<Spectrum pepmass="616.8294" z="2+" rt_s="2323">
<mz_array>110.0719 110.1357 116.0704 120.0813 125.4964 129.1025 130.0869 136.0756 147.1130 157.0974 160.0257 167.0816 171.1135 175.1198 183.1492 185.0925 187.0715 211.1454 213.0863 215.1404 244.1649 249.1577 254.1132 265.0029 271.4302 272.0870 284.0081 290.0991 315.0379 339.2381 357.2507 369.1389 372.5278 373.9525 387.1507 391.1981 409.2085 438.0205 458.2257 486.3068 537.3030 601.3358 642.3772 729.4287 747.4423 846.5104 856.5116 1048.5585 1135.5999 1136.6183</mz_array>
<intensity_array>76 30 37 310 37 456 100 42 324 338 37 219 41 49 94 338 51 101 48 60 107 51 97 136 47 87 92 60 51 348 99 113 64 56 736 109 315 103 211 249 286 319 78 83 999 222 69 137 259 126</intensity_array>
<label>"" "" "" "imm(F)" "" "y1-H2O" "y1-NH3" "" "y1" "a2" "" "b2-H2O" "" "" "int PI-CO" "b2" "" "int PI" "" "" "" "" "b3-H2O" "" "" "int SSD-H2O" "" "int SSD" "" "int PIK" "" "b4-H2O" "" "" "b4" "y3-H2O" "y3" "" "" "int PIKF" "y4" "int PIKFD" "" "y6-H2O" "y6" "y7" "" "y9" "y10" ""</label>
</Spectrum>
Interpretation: PSSDVPIKFDK - 99%
Modified residues: none
Molecular formula: C56H89N13O18
Calculated monoisotopic mass: 1231.6449 Da
Explained intensity: 79%
Backbone bonds with an ion: 7 of 10
Protein match: Complement C1q and tumor necrosis factor-related protein 9B (C1QTNF9B, B2RNN3)
Protein positions: 215-225
Taxon: Homo sapiens
Measured neutral mass: 1231.644 Da
Residues the ladder does not order: S3-D4, P6-I7, F9-D10

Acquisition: The sample was prepared from Homo sapiens. The method of fragmentation was HCD.